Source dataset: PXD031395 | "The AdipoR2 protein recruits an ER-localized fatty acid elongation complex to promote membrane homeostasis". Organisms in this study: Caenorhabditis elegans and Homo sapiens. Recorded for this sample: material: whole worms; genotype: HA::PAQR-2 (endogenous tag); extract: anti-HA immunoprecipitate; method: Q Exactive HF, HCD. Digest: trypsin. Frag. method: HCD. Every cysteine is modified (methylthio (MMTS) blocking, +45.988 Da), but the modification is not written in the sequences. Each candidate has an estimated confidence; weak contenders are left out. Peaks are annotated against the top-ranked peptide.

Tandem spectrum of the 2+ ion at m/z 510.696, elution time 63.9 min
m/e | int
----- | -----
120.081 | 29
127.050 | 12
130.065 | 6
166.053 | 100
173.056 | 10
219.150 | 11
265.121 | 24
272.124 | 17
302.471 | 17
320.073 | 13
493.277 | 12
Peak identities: 166.053 y1 +M(ox), 265.121 y2 +V, 173.056 b2 +GD, 272.124 b3 +V, 120.081 imm F
Rank 1: GDVFTCSVM(ox)
P(correct): 99%
Molecular formula: C41H65N9O15S3; Explained intensity: 72%; Peptide ends: one end was not made by the enzyme; Order taken from the database: G1-D2, F4-S7